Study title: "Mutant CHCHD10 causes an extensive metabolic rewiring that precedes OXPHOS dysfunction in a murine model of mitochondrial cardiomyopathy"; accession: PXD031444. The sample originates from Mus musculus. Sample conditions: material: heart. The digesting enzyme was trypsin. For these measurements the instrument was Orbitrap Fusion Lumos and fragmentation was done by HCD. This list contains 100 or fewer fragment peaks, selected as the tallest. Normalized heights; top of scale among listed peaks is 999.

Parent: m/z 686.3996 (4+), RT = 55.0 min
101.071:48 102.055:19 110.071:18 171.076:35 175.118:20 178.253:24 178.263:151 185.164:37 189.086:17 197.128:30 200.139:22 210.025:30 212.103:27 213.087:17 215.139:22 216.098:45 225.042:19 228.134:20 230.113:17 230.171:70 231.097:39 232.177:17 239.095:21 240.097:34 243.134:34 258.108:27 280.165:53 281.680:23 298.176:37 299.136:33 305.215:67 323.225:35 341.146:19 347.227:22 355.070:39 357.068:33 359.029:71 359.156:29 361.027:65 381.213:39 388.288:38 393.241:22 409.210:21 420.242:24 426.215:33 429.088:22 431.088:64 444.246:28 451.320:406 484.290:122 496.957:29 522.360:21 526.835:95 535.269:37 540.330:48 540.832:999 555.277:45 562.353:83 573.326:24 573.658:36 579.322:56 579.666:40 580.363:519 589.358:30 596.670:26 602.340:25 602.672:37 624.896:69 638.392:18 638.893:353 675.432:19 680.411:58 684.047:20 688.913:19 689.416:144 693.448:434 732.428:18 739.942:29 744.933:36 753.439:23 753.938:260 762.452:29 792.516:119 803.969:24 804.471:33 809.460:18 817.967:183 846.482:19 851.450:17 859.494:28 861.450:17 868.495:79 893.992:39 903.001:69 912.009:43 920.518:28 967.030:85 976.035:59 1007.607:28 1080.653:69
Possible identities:
- [TMTpro]-DDK[TMTpro]IPVTEQTSQVIEK[TMTpro] (confidence 99%)
Modified residues: a TMTpro tag on the N-terminus, a TMTpro tag on K3 and a TMTpro tag on K16; Theoretical neutral mass: 2741.5633 Da; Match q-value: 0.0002; Protein match: Endoplasmic reticulum junction formation protein lunapark (Lnpk, Q7TQ95); Residues: 363-378; Organism: Mus musculus
Explained peaks:
101.071 Q immonium
102.055 E immonium
171.076 int(TS-H2O)
189.086 int(TS)
197.128 int(PV)
200.139 int(QV-CO)
212.103 int(QT-H2O)
213.087 int(TE-H2O)
215.139 int(IE-CO)
216.098 int(SQ)
228.134 int(QV)
230.113 int(QT)
231.097 int(TE)
240.097 int(EQ-H2O)
243.134 int(IE)
258.108 int(EQ)
280.165 int(PVT-H2O)
281.680 y2-H2O^2+
298.176 int(PVT)
305.215 cleaved tag
341.146 int(TEQ-H2O)
347.227 y3^2+
359.156 int(TEQ)
420.242 b1
451.320 y1
484.290 b3^2+
535.269 b2
540.832 b4^2+
555.277 int(PVTEQ)
562.353 y2-H2O
580.363 y2
589.358 b5^2+
638.893 b6^2+
675.432 y3-H2O
680.411 b7-H2O^2+
689.416 b7^2+
693.448 y3
744.933 b8-H2O^2+
753.938 b8^2+
792.516 y4
809.460 b9-NH3^2+
817.967 b9^2+
868.495 b10^2+
903.001 b11-H2O^2+
912.009 b11^2+
967.030 b12-H2O^2+
976.035 b12^2+
1007.607 y6
1080.653 b4